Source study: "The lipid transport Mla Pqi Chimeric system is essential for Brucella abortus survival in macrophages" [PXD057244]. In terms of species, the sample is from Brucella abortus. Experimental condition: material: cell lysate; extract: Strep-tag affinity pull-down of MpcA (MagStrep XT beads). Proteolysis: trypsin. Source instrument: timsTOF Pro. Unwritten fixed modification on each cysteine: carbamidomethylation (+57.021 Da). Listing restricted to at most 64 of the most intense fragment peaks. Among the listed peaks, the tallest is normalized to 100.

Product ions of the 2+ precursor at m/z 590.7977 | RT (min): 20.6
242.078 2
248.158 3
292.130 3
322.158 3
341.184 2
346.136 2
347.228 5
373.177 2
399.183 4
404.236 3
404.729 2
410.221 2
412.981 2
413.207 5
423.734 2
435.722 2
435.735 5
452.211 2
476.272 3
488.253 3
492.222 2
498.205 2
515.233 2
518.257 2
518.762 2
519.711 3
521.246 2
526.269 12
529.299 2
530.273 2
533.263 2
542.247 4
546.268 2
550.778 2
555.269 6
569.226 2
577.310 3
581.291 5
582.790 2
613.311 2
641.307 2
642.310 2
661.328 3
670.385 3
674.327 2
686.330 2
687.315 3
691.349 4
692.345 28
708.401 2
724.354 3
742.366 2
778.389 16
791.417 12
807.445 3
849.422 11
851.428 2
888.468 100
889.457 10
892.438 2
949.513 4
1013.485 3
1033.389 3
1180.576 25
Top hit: APYASNPAFSR
Estimated probability: 0.90
Calculated mass: 1179.5673 Da | Taxon: Brucella abortus | Measured neutral mass: 1179.581 Da | Stretches of unproven order: P2-Y3, P7-R11
Labelled peaks: 577.310 is y(5), 691.349 is y(6), 778.389 is y(7), 849.422 is y(8), 555.269 is y(10)^2+, 674.327 is y(6)-NH3, 546.268 is y(10)-H2O^2+, 1180.576 is p
Likely co-fragmented peptide: AGYPVTDEVTK [z=2] - 248.158 is y(2), 292.130 is b(3), 347.228 is y(3), 476.272 is y(4), 488.253 is b(5), 692.345 is y(6), 791.417 is y(7), 888.468 is y(8)